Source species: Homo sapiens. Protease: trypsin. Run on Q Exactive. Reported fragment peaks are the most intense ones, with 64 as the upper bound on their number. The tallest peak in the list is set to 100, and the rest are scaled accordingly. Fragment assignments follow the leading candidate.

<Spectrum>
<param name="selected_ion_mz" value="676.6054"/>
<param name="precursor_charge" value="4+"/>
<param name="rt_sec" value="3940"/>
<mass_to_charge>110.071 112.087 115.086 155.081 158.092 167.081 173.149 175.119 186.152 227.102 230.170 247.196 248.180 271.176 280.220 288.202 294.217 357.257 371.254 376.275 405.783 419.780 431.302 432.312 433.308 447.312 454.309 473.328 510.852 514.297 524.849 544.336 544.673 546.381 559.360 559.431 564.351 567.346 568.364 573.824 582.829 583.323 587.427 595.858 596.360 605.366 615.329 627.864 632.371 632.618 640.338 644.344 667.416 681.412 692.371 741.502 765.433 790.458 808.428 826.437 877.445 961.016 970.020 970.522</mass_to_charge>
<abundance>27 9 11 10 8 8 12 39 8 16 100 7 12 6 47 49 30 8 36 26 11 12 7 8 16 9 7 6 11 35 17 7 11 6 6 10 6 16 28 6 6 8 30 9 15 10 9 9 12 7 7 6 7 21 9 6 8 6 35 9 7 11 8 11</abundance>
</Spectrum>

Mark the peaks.
175.12 y_1, 288.20 y_2, 514.30 y_4, 587.43 b_1, 294.22 b_1++, 741.50 b_3, 371.25 b_3++, 419.78 b_4++, 524.85 b_6++, 568.36 b_7++, 681.41 b_9++, 544.34 b_11+++, 158.09 y_1-NH3, 271.18 y_2-NH3, 583.32 y_5-H3PO4, 640.34 y_6-H3PO4, 808.43 y_8-H3PO4, 559.36 b_7-H2O++, 559.43 a_1, 155.08 internal PG, 227.10 internal PE, 112.09 imm R-NH3, 230.17 tag ion, 544.67 b_11+++ iso1

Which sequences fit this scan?
[TMT6plex]-K[TMT6plex]PGPPLSPEIRS[Phospho]PAGS[Phospho]PELR, good or [TMT6plex]-K[TMT6plex]PGPPLS[Phospho]PEIRSPAGS[Phospho]PELR, speculative